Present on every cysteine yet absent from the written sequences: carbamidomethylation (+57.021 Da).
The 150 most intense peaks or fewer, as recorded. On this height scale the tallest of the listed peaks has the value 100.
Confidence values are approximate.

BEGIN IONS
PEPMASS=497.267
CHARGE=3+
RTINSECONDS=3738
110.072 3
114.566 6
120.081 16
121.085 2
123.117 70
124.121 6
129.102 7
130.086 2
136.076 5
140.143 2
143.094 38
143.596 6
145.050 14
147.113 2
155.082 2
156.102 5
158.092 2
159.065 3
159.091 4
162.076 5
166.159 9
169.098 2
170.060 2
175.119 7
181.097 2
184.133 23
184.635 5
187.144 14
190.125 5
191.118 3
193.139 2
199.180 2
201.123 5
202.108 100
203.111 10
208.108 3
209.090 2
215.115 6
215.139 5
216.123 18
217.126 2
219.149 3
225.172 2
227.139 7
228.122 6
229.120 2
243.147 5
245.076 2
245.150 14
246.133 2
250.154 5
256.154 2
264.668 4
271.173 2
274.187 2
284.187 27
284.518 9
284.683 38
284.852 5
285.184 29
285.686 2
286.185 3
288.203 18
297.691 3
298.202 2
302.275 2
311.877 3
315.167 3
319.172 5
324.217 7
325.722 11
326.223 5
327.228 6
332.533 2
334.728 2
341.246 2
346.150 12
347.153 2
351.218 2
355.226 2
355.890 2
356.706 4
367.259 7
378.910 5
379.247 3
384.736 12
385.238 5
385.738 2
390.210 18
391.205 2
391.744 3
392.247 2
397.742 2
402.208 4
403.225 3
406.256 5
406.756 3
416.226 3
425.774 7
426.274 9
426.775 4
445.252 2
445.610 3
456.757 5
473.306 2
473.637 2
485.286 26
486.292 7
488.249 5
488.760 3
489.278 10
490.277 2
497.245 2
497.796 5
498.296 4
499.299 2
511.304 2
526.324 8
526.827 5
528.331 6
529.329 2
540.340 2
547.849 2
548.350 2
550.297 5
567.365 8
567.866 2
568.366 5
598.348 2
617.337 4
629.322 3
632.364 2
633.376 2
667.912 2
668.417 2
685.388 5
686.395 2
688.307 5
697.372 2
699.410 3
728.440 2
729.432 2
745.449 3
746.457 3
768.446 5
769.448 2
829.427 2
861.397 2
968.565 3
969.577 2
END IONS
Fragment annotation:
175.12: y1
319.17: y3
390.21: y4
489.28: y5
617.34: y6
215.14: b2
158.09: y1-NH3
215.12: y2-NH3
629.32: y12-H2O++
187.14: a2
490.28: y5 isotope
Top hit: TLSTLLDEQVASGR - fairly high, 90%
Formula: C62H108N18O24; Calculated mass: 1488.7784 Da; Explained intensity: 8%; Cleavages seen: 6 of 13; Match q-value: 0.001; Source protein: 40S ribosomal protein S8 (Esi_0108_0022, D7FHG3); Protein's organism: Ectocarpus siliculosus; Precursor neutral mass: 1488.779 Da

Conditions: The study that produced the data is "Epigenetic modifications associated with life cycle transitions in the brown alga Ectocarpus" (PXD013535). The sample analysed here came from Ectocarpus siliculosus. Cleavage enzyme: trypsin. Acquired on Q Exactive HF-X with HCD.